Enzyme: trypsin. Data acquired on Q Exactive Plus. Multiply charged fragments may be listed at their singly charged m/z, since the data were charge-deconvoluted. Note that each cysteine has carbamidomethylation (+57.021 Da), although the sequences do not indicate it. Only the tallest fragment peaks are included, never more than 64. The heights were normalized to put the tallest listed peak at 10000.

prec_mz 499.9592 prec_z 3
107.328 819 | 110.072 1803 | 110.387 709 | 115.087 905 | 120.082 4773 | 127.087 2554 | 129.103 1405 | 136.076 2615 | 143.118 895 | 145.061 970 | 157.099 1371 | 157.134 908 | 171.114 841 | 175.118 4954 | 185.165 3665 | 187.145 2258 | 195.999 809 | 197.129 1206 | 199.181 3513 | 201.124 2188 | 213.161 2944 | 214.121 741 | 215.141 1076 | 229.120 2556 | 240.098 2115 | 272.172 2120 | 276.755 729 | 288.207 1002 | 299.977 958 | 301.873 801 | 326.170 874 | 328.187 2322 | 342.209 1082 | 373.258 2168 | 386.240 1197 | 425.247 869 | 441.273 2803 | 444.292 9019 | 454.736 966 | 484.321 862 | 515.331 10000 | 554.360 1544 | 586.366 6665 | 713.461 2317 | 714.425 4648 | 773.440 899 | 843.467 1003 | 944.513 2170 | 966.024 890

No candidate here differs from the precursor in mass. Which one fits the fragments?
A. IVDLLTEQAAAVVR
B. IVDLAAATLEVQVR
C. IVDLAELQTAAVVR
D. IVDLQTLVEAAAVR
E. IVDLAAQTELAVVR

A: IVDLLTEQAAAVVR.

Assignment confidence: 99%
Peak labels: internal AV-CO = 143.118; internal AV = 171.114; y1 = 175.118; a2 = 185.165; internal LT-CO = 187.145; internal LT-H2O = 197.129; internal DL-CO = 201.124; b2 = 213.161; internal LT = 215.141; internal DL = 229.120; b3 = 328.187; y3 = 373.258; b4 = 441.273; y4 = 444.292; y5 = 515.331; b5 = 554.360; y6 = 586.366; y7 = 714.425; y8 = 843.467; y9 = 944.513